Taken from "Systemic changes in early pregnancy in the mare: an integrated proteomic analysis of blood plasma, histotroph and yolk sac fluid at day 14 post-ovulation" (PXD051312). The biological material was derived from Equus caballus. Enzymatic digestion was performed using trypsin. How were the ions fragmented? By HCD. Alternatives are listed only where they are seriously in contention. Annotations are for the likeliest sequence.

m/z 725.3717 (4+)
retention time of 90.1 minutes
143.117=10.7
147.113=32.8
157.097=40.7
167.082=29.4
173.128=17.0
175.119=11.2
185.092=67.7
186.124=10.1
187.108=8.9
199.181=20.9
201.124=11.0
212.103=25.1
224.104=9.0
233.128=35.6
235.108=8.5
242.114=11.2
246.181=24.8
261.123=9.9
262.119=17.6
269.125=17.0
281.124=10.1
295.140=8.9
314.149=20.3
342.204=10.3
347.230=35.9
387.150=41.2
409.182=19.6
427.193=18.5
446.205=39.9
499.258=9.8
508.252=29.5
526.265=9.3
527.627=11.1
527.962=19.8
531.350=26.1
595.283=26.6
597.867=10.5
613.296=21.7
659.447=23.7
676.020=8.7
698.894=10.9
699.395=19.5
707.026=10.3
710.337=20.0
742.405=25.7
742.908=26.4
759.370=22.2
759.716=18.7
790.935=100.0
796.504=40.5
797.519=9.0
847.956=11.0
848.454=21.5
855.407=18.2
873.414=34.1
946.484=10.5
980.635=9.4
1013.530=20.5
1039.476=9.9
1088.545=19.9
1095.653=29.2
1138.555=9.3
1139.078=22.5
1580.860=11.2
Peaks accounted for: 147.113 is y1 | 246.181 is y2 | 347.230 is y3 | 531.350 is y5 | 659.447 is y6 | 796.504 is y7 | 980.635 is y9 | 1095.653 is y10 | 597.867 is y11(2+) | 698.894 is y13(2+) | 742.405 is y14(2+) | 1580.860 is y15 | 790.935 is y15(2+) | 527.627 is y15(3+) | 847.956 is y16(2+) | 1013.530 is y19(2+) | 676.020 is y19(3+) | 848.454 is y24(3+) | 212.103 is b3 | 269.125 is b4 | 427.193 is b6 | 526.265 is b7 | 613.296 is b8 | 710.337 is b9 | 873.414 is b10 | 409.182 is b6-18 | 508.252 is b7-18 | 595.283 is b8-18 | 855.407 is b10-18 | 1039.476 is b12-18 | 157.097 is int SP-28 | 167.082 is int SP-18 | 173.128 is int TV-28 | 185.092 is int SP | 187.108 is int VS | 201.124 is int TV | 224.104 is int PGS-18 | 233.128 is int PY-28 | 235.108 is int SF | 242.114 is int PGS | 261.123 is int PY | 262.119 is int FN | 387.150 is int PSSD | 446.205 is int PSFN | 527.962 is y15(3+) 13C | 742.908 is y14(2+) 13C
Suggested sequence: GGPGSAVSPYPSFNPSSDVDALHKAITVK (firm)
Modifications: none
Elemental formula: C129H200N34O42
Precursor mass error: +0.6 ppm
Intensity explained: 81%
Backbone bonds with an ion: 21 of 28
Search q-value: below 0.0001
Observed mass: 2897.458 Da
Residues whose order the peaks leave open: G1-P3, P11-F13, S17-D18, A21-L22, A25-I26